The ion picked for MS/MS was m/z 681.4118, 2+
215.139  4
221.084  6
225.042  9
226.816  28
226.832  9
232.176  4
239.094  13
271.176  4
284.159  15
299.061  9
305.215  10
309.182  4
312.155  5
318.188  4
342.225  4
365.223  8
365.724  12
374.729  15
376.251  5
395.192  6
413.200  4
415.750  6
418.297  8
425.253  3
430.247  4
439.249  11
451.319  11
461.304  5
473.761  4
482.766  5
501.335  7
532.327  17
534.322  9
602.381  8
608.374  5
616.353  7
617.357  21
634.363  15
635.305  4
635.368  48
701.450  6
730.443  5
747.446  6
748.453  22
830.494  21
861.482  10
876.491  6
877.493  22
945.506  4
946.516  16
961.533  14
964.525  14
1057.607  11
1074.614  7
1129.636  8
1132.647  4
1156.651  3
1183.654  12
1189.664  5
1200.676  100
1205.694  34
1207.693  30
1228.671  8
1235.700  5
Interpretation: (tmtpro)-PVTVEMILR - high, 85%
PTMs: a TMTpro tag on the N-terminus; Precursor error: +1.3 ppm; Matched intensity: 14%; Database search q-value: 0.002; Protein's organism: Bdellovibrio bacteriovorus
Ion assignments: 271.176 -> y2-NH3 | 305.215 -> intact tag | 501.335 -> b2 | 532.327 -> y4 | 602.381 -> b3 | 701.450 -> b4 | 830.494 -> b5 | 861.482 -> y7 | 961.533 -> b6 | 1074.614 -> b7

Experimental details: Protease used: trypsin. The experiment used Orbitrap Fusion Lumos as its mass spectrometer.